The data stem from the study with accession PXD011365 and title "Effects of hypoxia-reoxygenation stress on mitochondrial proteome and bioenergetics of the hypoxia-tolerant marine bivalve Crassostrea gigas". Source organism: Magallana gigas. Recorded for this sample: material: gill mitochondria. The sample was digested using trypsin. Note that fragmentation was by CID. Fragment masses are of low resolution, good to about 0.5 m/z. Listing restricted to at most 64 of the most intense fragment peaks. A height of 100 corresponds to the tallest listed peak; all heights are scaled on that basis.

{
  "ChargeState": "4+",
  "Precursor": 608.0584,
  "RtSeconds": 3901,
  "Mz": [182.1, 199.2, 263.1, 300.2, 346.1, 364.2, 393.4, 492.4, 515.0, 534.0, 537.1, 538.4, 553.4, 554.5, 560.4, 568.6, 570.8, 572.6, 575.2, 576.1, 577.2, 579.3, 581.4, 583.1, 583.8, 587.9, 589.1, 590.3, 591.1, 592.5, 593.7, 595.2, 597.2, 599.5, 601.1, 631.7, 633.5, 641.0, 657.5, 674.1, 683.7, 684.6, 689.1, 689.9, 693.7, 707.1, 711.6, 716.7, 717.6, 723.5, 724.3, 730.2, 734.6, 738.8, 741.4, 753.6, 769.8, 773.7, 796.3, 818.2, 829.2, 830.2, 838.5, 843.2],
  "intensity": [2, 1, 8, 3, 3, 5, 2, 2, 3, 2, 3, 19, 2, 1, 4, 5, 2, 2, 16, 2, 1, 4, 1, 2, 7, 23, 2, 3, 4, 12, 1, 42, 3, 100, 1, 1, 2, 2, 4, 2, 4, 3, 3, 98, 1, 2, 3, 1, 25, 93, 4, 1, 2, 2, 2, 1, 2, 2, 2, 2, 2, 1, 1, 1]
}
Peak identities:
689.9: y18 3+
723.5: y19 3+
263.1: b2
364.2: b3
657.5: y11 2+
346.1: b3-H2O
492.4: y4
734.6: y6
Best match: DM[+15.9949]TPAQIDEVLKNHSEIVFAR
P(correct): 99%
PTMs: oxidation on M2 | Elemental formula: C105H169N29O35S | Theoretical neutral mass: 2428.2057 Da | Error: -0.5 ppm | Explained intensity: 38% | Cleavages seen: 5 of 20 | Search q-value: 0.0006 | Organism: Magallana gigas | Precursor neutral mass: 2428.204 Da